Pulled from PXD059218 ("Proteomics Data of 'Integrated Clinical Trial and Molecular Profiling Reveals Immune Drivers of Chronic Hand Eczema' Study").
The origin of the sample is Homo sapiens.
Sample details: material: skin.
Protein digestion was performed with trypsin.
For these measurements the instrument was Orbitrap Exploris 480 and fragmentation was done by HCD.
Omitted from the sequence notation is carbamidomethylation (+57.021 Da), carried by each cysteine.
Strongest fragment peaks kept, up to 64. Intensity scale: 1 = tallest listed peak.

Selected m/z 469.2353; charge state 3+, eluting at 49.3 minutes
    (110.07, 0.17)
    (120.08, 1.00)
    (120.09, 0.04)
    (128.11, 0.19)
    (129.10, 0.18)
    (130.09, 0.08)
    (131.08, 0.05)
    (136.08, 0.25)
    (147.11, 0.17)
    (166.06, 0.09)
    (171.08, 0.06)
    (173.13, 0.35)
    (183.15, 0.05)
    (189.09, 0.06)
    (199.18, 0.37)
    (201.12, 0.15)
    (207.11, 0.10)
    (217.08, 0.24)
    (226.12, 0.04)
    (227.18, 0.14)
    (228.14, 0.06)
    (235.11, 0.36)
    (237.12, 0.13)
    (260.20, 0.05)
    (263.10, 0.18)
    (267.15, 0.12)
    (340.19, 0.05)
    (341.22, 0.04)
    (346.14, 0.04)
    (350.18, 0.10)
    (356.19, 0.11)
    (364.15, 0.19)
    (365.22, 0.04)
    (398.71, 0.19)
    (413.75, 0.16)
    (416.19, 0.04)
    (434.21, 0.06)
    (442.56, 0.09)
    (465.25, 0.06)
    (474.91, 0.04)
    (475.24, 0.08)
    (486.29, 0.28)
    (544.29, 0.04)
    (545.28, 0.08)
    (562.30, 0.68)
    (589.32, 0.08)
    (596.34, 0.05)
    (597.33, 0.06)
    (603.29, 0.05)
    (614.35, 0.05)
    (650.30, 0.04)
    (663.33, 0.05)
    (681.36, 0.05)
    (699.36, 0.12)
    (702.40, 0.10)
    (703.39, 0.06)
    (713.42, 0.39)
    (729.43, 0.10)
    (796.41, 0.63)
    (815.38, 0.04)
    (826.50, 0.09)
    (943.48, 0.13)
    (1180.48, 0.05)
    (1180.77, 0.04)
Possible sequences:
1) VTDFFPHPGFNK	99%
Modifications: none
Monoisotopic mass: 1404.6826 Da
Share of listed intensity explained: 57%
Cleavages seen: 8 of 11
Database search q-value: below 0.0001
Protein match: Kallikrein-9 (KLK9, Q9UKQ9)
Location: 90-101
Organism: Homo sapiens
Precursor neutral mass: 1404.684 Da
Stretches of unproven order: V1-T2, D3-F4, G9-F10
Peak assignments: 110.07 immonium H, 120.08 immonium F, 129.10 y_1-H2O, 130.09 y_1-NH3, 131.08 y_2 2+, 147.11 y_1, 173.13 a_2, 189.09 int. TD-CO, 201.12 b_2, 217.08 int. TD, 235.11 int. DF-CO, 263.10 int. DF, 346.14 int. TDF-H2O, 350.18 y_6 2+, 364.15 int. TDF, 398.71 y_7 2+, 416.19 int. PGFN, 465.25 y_4, 545.28 y_5-NH3, 562.30 y_5, 603.29 y_10 2+, 699.36 y_6, 796.41 y_7, 943.48 y_8